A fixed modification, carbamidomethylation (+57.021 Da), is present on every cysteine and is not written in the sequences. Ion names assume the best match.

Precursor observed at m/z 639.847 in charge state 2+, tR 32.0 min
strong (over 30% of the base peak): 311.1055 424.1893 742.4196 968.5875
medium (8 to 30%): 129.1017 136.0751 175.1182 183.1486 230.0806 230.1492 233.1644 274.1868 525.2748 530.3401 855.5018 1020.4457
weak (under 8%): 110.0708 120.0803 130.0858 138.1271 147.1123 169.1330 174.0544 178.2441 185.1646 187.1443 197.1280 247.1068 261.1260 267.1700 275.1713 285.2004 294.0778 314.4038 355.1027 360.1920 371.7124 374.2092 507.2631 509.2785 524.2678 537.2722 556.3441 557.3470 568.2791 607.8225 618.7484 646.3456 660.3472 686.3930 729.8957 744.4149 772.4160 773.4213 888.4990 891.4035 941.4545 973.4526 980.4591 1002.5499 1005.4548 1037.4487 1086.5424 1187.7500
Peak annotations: 175.1182 y1+ +R, 530.3401 y4+ +VQK, 742.4196 y6+ +PD, 371.7124 y6++, 855.5018 y7+ +I, 968.5875 y8+ +L, 311.1055 b2+ +YM[Oxidation], 424.1893 b3+ +L, 537.2722 b4+ +I, 285.2004 y2-H2O+, 247.1068 b2-CH4SO+, 360.1920 b3-CH4SO+, 509.2785 a4+, 261.1260 internal M[Oxidation]L, 374.2092 internal M[Oxidation]LI, 136.0751 Y immonium
Possible peptides:
* YM[Oxidation]LIPDVQKR - 99%
Elemental formula: C57H95N15O16S
Monoisotopic mass: 1277.6802 Da
Explained intensity: 52%
Measured neutral mass: 1277.679 Da

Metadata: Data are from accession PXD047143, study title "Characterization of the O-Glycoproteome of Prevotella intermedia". Sample species: Prevotella intermedia ATCC 25611 = DSM 20706. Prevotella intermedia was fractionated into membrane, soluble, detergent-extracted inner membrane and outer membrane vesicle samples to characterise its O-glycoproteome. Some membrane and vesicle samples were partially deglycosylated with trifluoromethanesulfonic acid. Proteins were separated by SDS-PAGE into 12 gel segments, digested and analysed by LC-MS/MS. Recorded for this sample: strain: ATCC 25611. The peptides come from proteins digested with trypsin. The peptides were measured on Orbitrap Fusion Lumos.